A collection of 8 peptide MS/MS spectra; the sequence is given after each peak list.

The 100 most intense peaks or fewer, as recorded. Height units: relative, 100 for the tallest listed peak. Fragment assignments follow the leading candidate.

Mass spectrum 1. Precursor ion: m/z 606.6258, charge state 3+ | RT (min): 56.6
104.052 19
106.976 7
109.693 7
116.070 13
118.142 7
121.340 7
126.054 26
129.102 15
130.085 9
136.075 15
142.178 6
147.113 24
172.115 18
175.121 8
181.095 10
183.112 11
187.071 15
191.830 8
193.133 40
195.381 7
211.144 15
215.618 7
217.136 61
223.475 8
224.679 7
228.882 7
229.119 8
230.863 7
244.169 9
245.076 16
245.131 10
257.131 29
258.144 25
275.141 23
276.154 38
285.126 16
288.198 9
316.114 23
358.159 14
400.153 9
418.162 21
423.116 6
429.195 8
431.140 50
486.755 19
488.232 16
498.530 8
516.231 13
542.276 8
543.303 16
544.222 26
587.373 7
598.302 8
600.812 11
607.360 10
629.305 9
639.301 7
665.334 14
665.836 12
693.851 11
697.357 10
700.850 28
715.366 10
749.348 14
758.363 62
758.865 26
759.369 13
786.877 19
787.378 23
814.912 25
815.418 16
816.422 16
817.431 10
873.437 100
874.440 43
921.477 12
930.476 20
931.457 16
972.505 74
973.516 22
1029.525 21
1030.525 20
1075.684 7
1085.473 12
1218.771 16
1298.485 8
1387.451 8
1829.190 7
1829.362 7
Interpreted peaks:
* 147.113 = y1+ +K
* 276.154 = y2+ +E
* 488.232 = y4+ +PD
* 715.366 = y6+ +AR
* 816.422 = y7+ +T
* 873.437 = y8+ +G
* 972.505 = y9+ +V
* 486.755 = y9++
* 543.303 = y10++ +I
* 600.812 = y11++ +D
* 665.334 = y12++ +E
* 700.850 = y13++ +A
* 758.363 = y14++ +D
* 814.912 = y15++ +L
* 418.162 = b3+ +[Acetyl]-M[Oxidation]LD
* 129.102 = y1-H2O+
* 130.085 = y1-NH3+
* 258.144 = y2-H2O+
* 697.357 = y6-H2O+
* 285.126 = b2-H2O+
* 400.153 = b3-H2O+
* 1085.473 = b10-H2O+
* 275.141 = a2+
* 187.071 = internal DA
* 245.076 = internal ED
* 316.114 = internal DAE
* 358.159 = internal EDI
* 429.195 = internal LDAE
* 431.140 = internal DAED
* 104.052 = imm M
* 665.836 = y12++ isotope
* 758.865 = y14++ isotope
* 759.369 = y14++ 2nd isotope
* 815.418 = y15++ isotope
* 817.431 = y7+ isotope
* 874.440 = y8+ isotope
* 973.516 = y9+ isotope
Best hit: [Acetyl]-M[Oxidation]LDAEDIVGTARPDEK 99%
Elemental formula: C75H124N20O30S; Share of listed intensity explained: 57%

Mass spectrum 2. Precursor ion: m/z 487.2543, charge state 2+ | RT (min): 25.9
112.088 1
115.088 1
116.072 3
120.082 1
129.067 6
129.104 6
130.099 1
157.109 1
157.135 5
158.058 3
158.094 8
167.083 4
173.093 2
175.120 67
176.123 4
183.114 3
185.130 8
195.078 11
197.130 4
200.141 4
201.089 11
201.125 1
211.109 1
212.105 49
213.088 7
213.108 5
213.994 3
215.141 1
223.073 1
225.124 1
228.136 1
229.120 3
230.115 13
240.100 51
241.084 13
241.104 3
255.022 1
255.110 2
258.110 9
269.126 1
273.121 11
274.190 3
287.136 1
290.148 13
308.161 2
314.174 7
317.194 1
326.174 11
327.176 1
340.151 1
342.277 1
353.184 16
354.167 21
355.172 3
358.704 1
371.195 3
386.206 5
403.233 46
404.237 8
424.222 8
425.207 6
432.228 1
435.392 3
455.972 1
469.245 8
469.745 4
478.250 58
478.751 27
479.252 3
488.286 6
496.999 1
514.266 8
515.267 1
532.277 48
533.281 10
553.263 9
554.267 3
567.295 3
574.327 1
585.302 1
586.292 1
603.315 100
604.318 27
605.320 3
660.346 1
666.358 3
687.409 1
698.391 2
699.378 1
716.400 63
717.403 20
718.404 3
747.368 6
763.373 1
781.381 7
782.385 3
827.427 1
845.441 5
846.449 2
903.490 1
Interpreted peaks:
* 175.120 = y1+ +R
* 290.148 = y2+ +N[Deamidated]
* 403.233 = y3+ +I
* 532.277 = y4+ +E
* 603.315 = y5+ +A
* 716.400 = y6+ +I
* 358.704 = y6++
* 845.441 = y7+ +E
* 258.110 = b2+ +QE
* 371.195 = b3+ +I
* 157.109 = y1-H2O+
* 158.094 = y1-NH3+
* 273.121 = y2-NH3+
* 386.206 = y3-NH3+
* 514.266 = y4-H2O+
* 585.302 = y5-H2O+
* 586.292 = y5-NH3+
* 698.391 = y6-H2O+
* 699.378 = y6-NH3+
* 827.427 = y7-H2O+
* 240.100 = b2-H2O+
* 241.084 = b2-NH3+
* 353.184 = b3-H2O+
* 354.167 = b3-NH3+
* 424.222 = b4-H2O+
* 425.207 = b4-NH3+
* 553.263 = b5-H2O+
* 781.381 = b7-H2O+
* 230.115 = a2+
* 478.250 = parent-H2O++
* 157.135 = internal IA-CO
* 173.093 = internal AE-CO
* 185.130 = internal IA
* 201.089 = internal AE
* 201.125 = internal IN[Deamidated]-CO
* 229.120 = internal IN[Deamidated]
* 314.174 = internal EIA
* 112.088 = imm R-NH3
* 176.123 = y1+ isotope
* 241.104 = b2-H2O+ isotope
* 355.172 = b3-NH3+ isotope
* 404.237 = y3+ isotope
* 478.751 = parent-H2O++ isotope
* 479.252 = parent-H2O++ 2nd isotope
* 515.267 = y4-H2O+ isotope
* 533.281 = y4+ isotope
* 554.267 = b5-H2O+ isotope
* 604.318 = y5+ isotope
* 605.320 = y5+ 2nd isotope
* 717.403 = y6+ isotope
* 718.404 = y6+ 2nd isotope
* 782.385 = b7-H2O+ isotope
* 846.449 = y7+ isotope
Best hit: QEIAEIN[Deamidated]R 99%
Elemental formula: C40H68N12O16; Share of listed intensity explained: 80%

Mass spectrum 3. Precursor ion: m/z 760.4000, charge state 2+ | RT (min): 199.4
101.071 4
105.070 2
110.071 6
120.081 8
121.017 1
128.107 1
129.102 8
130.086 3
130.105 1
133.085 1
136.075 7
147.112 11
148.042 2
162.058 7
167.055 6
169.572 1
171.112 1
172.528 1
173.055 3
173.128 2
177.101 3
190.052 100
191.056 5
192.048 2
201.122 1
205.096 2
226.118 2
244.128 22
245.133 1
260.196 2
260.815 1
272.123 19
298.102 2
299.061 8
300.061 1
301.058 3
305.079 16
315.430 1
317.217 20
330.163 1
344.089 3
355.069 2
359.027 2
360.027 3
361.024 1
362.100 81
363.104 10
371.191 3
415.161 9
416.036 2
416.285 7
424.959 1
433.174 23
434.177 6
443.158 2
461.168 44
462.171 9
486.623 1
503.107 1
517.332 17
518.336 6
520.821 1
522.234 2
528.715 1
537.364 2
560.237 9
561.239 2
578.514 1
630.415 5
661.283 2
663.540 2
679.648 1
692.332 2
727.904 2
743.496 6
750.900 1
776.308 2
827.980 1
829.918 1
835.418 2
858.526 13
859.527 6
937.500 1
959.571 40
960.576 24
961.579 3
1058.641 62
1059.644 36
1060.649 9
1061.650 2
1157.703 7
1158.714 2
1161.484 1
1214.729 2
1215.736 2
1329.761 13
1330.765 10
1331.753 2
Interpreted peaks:
* 147.112 = y1+ +K
* 260.196 = y2+ +L
* 317.217 = y3+ +G
* 416.285 = y4+ +V
* 517.332 = y5+ +T
* 630.415 = y6+ +I
* 743.496 = y7+ +L
* 858.526 = y8+ +D
* 959.571 = y9+ +T
* 1058.641 = y10+ +V
* 1157.703 = y11+ +V
* 1214.729 = y12+ +G
* 1329.761 = y13+ +D
* 129.102 = y1-H2O+
* 130.086 = y1-NH3+
* 520.821 = y10-H2O++
* 272.123 = internal DGV
* 330.163 = internal TDL
* 371.191 = internal DGVV
* 130.105 = y1-H2O+ isotope
* 518.336 = y5+ isotope
* 859.527 = y8+ isotope
* 960.576 = y9+ isotope
* 961.579 = y9+ 2nd isotope
* 1059.644 = y10+ isotope
* 1060.649 = y10+ 2nd isotope
* 1061.650 = y10+ 3rd isotope
* 1158.714 = y11+ isotope
* 1215.736 = y12+ isotope
* 1330.765 = y13+ isotope
Best hit: [Carbamyl]-M[Oxidation]DGVVTDLITVGLK 99%
Elemental formula: C65H114N16O23S; Share of listed intensity explained: 42%

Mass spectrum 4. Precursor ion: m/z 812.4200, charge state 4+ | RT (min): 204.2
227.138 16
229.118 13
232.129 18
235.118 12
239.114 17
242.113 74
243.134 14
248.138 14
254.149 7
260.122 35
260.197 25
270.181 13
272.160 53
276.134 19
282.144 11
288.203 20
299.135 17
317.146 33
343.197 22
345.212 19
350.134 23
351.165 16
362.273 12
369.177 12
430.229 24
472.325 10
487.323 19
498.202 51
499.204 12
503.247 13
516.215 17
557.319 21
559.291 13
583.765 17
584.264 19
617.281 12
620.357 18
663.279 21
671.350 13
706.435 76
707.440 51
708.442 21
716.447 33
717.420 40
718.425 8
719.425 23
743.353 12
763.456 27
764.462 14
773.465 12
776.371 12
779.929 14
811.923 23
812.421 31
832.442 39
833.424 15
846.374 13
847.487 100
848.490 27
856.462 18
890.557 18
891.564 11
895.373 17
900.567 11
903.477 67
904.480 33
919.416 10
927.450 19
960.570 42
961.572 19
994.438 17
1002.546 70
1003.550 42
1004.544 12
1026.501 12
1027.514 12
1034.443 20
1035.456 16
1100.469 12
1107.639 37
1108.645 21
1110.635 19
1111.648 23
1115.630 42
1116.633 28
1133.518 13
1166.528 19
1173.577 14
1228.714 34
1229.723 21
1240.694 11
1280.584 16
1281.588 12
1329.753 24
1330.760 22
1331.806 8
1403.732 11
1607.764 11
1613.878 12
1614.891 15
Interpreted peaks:
* 260.197 = y2+ +LK
* 487.323 = y4+ +NL
* 717.420 = y6+ +TE
* 832.442 = y7+ +D
* 903.477 = y8+ +A
* 1002.546 = y9+ +V
* 1115.630 = y10+ +I
* 1228.714 = y11+ +L
* 1329.753 = y12+ +T
* 272.160 = b3+ +TAV
* 351.165 = b9+++
* 1166.528 = b10+ +D
* 583.765 = b10++
* 254.149 = b3-H2O+
* 584.264 = b10++ isotope
* 718.425 = y6+ isotope
* 904.480 = y8+ isotope
* 1003.550 = y9+ isotope
* 1116.633 = y10+ isotope
* 1229.723 = y11+ isotope
* 1330.760 = y12+ isotope
Best hit: TAVIDHHNYDISDLGQHTLIVADTENLLK at M+1 90%
Elemental formula: C142H225N39O48; Share of listed intensity explained: 28%

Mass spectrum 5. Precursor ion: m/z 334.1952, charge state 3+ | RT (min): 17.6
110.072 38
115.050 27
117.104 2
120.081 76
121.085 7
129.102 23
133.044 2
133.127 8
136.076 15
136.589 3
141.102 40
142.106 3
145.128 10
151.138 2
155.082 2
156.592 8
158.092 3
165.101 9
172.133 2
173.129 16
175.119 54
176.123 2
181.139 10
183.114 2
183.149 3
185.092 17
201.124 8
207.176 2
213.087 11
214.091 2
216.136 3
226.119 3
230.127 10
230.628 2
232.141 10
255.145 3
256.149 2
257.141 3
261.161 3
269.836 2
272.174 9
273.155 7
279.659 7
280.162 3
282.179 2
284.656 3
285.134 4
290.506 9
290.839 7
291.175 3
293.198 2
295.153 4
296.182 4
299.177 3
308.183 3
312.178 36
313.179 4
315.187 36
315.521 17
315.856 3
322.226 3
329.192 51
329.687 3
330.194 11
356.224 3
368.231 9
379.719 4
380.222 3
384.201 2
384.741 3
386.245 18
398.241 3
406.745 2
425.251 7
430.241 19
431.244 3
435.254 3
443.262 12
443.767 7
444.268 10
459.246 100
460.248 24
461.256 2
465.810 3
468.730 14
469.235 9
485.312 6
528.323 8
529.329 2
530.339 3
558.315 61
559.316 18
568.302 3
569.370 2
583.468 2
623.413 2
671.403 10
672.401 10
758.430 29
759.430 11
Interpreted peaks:
* 175.119 = y1+ +R
* 312.178 = y2+ +H
* 156.592 = y2++
* 459.246 = y3+ +F
* 230.127 = y3++
* 558.315 = y4+ +V
* 279.659 = y4++
* 671.403 = y5+ +I
* 758.430 = y6+ +S
* 379.719 = y6++
* 296.182 = y7+++ +K
* 115.050 = b1+ +[Carbamyl]-A
* 443.262 = b4+ +KSI
* 158.092 = y1-NH3+
* 295.153 = y2-NH3+
* 435.254 = y7-NH3++
* 226.119 = b2-NH3+
* 425.251 = b4-H2O+
* 173.129 = internal SI-CO
* 183.114 = internal SI-H2O
* 201.124 = internal SI
* 216.136 = internal KS
* 257.141 = internal FH-CO
* 285.134 = internal FH
* 384.201 = internal VFH
* 110.072 = imm H
* 120.081 = imm F
* 121.085 = imm F isotope
* 176.123 = y1+ isotope
* 230.628 = y3++ isotope
* 280.162 = y4++ isotope
* 313.179 = y2+ isotope
* 380.222 = y6++ isotope
* 460.248 = y3+ isotope
* 559.316 = y4+ isotope
* 759.430 = y6+ isotope
Best hit: [Carbamyl]-AKSIVFHR 99%
Elemental formula: C45H73N15O11; Share of listed intensity explained: 55%

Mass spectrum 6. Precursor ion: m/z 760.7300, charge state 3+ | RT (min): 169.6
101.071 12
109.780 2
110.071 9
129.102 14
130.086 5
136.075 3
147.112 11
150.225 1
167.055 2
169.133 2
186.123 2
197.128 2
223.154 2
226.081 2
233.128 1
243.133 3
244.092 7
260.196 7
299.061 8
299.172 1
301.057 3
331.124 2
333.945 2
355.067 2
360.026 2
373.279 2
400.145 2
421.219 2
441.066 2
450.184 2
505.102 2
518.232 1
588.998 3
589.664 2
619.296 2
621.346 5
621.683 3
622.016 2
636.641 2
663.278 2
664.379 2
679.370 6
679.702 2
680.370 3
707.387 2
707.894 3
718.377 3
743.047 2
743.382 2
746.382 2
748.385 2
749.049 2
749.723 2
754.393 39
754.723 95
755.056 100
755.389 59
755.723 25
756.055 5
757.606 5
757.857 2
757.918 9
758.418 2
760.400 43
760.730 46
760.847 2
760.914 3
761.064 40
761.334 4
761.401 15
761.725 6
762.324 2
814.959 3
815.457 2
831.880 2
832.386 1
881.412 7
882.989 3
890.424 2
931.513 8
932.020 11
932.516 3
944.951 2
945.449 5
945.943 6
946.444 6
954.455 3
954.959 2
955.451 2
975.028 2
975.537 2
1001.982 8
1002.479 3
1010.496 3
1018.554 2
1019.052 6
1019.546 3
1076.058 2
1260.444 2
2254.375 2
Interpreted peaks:
* 147.112 = y1+ +K
* 260.196 = y2+ +L
* 373.279 = y3+ +L
* 757.918 = y13++
* 882.989 = y15++ +HL
* 931.513 = y16++ +P
* 975.028 = y17++ +S
* 1018.554 = y18++ +S
* 679.370 = y18+++
* 1076.058 = y19++ +D
* 244.092 = b2+ +QD
* 331.124 = b3+ +S
* 619.296 = b11++
* 1010.496 = b18++
* 129.102 = y1-H2O+
* 130.086 = y1-NH3+
* 226.081 = b2-H2O+
* 400.145 = b4-H2O+
* 831.880 = b15-NH3++
* 881.412 = b16-NH3++
* 944.951 = b17-H2O++
* 945.449 = b17-NH3++
* 1001.982 = b18-NH3++
* 101.071 = a1+
* 754.393 = parent-H2O+++
* 754.723 = parent-NH3+++
* 760.400 = parent+++
* 169.133 = internal PV-CO
* 197.128 = internal PV
* 110.071 = imm H
* 679.702 = y18+++ isotope
* 755.056 = parent-NH3+++ isotope
* 755.389 = parent-NH3+++ 2nd isotope
* 755.723 = parent-NH3+++ 3rd isotope
* 758.418 = y13++ isotope
* 760.730 = parent+++ isotope
* 761.064 = parent+++ 2nd isotope
* 761.401 = parent+++ 3rd isotope
* 832.386 = b15-NH3++ isotope
* 932.020 = y16++ isotope
* 932.516 = y16++ 2nd isotope
* 945.943 = b17-NH3++ isotope
* 946.444 = b17-NH3++ 2nd isotope
* 975.537 = y17++ isotope
* 1002.479 = b18-NH3++ isotope
* 1019.052 = y18++ isotope
* 1019.546 = y18++ 2nd isotope
Best hit: QDSSPHLTSQRPVDMVQLLK at M+1 90%
Elemental formula: C97H163N29O32S; Share of listed intensity explained: 83%

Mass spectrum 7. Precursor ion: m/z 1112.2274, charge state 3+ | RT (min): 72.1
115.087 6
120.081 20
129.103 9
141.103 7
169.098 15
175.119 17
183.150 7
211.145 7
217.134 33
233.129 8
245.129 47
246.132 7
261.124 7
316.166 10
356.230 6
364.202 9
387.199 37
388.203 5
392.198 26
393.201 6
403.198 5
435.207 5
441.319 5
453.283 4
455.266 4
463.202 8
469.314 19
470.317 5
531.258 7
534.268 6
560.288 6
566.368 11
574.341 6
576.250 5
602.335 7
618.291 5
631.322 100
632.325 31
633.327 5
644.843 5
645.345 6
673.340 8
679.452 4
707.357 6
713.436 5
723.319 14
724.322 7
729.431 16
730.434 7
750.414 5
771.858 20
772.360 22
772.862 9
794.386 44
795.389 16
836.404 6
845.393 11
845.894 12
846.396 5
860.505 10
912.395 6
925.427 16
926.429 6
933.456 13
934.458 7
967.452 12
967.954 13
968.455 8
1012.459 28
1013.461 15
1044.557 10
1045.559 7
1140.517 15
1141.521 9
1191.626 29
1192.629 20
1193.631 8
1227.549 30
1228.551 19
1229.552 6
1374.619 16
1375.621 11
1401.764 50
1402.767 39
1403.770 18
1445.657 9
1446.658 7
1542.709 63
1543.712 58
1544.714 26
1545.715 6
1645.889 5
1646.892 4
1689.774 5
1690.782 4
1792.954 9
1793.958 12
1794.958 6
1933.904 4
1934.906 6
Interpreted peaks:
* 175.119 = y1+ +R
* 387.199 = y3+ +PD
* 534.268 = y4+ +F
* 631.322 = y5+ +P
* 316.166 = y5++
* 794.386 = y6+ +Y
* 925.427 = y7+ +M
* 1012.459 = y8+ +S
* 1140.517 = y9+ +Q
* 1227.549 = y10+ +S
* 1374.619 = y11+ +F
* 1445.657 = y12+ +A
* 1542.709 = y13+ +P
* 771.858 = y13++
* 1689.774 = y14+ +F
* 845.393 = y14++
* 1933.904 = y16+ +PF
* 967.452 = y16++
* 356.230 = b4+
* 469.314 = b5+ +L
* 566.368 = b6+ +P
* 729.431 = b7+ +Y
* 1044.557 = b10+ +PSM
* 1191.626 = b11+ +F
* 644.843 = b12++ +P
* 1401.764 = b13+ +L
* 1645.889 = b15+ +PF
* 1792.954 = b16+ +F
* 211.145 = b2-NH3+
* 441.319 = a5+
* 141.103 = internal PA-CO
* 169.098 = internal PA
* 217.134 = internal FP-CO
* 233.129 = internal PY-CO
* 245.129 = internal FP
* 261.124 = internal PY
* 392.198 = internal PFF
* 403.198 = internal PAFS
* 455.266 = internal FPLP
* 463.202 = internal PSMF
* 531.258 = internal PAFSQ
* 560.288 = internal PFFPA
* 576.250 = internal PYPSM
* 602.335 = internal PLPFF
* 618.291 = internal PAFSQS
* 673.340 = internal PSMFPL
* 707.357 = internal PFFPAF
* 723.319 = internal PYPSMF
* 120.081 = imm F
* 246.132 = internal FP isotope
* 388.203 = y3+ isotope
* 393.201 = internal PFF isotope
* 470.317 = b5+ isotope
* 632.325 = y5+ isotope
* 633.327 = y5+ 2nd isotope
* 645.345 = b12++ isotope
* 724.322 = internal PYPSMF isotope
* 730.434 = b7+ isotope
* 772.360 = y13++ isotope
* 772.862 = y13++ 2nd isotope
* 795.389 = y6+ isotope
* 845.894 = y14++ isotope
* 846.396 = y14++ 2nd isotope
* 926.429 = y7+ isotope
* 967.954 = y16++ isotope
* 968.455 = y16++ 2nd isotope
* 1013.461 = y8+ isotope
* 1045.559 = b10+ isotope
* 1141.521 = y9+ isotope
* 1192.629 = b11+ isotope
* 1193.631 = b11+ 2nd isotope
* 1228.551 = y10+ isotope
* 1229.552 = y10+ 2nd isotope
* 1375.621 = y11+ isotope
* 1402.767 = b13+ isotope
* 1403.770 = b13+ 2nd isotope
* 1446.658 = y12+ isotope
* 1543.712 = y13+ isotope
* 1544.714 = y13+ 2nd isotope
* 1545.715 = y13+ 3rd isotope
* 1646.892 = b15+ isotope
* 1690.782 = y14+ isotope
* 1793.958 = b16+ isotope
* 1794.958 = b16+ 2nd isotope
* 1934.906 = y16+ isotope
Best hit: KVGALPYPSMFPLPFFPAFSQSMYPFPDR 99%
Elemental formula: C163H228N34O38S2; Share of listed intensity explained: 93%

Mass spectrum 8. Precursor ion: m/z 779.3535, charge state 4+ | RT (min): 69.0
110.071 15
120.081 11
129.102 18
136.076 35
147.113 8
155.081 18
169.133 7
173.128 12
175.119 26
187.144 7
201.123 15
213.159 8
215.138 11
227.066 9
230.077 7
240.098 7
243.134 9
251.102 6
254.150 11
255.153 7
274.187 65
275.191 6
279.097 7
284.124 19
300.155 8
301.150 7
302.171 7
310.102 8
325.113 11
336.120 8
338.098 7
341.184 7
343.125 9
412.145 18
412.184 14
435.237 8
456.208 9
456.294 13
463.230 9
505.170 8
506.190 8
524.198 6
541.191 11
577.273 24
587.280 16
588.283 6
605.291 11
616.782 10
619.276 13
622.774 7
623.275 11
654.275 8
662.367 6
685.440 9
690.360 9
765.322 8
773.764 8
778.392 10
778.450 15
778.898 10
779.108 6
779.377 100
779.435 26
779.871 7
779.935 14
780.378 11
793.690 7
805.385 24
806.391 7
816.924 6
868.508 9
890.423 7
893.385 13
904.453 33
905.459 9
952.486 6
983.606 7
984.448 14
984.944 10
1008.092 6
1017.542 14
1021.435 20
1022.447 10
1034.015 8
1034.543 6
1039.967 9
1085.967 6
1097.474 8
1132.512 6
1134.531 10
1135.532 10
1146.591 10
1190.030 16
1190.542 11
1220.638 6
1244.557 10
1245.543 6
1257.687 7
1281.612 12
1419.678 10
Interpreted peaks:
* 175.119 = y1+ +R
* 274.187 = y2+ +V
* 605.291 = y5+ +TDD
* 765.322 = y6+ +C[Carbamidomethyl]
* 893.385 = y7+ +Q
* 1021.435 = y8+ +Q
* 1134.531 = y9+ +I
* 1281.612 = y10+ +F
* 279.097 = b2+ +YD
* 336.120 = b3+ +G
* 524.198 = b5+ +ST
* 890.423 = b9+
* 587.280 = y5-H2O+
* 506.190 = b5-H2O+
* 619.276 = b6-H2O+
* 251.102 = a2+
* 779.108 = parent++++
* 254.150 = internal VPG
* 284.124 = internal PGE
* 302.171 = internal STI
* 412.184 = internal PGEQ
* 505.170 = internal QC[Carbamidomethyl]TD
* 110.071 = imm H
* 120.081 = imm F
* 136.076 = imm Y
* 275.191 = y2+ isotope
* 588.283 = y5-H2O+ isotope
* 1022.447 = y8+ isotope
* 1135.532 = y9+ isotope
Best hit: YDGSTIVPGEQGAEYQHFIQQC[Carbamidomethyl]TDDVR at M+1 85%; anything else 15%
Elemental formula: C133H197N37O48S; Share of listed intensity explained: 32%

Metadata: Sample species: Homo sapiens. Digestion protease: trypsin. Method used for fragmentation: HCD.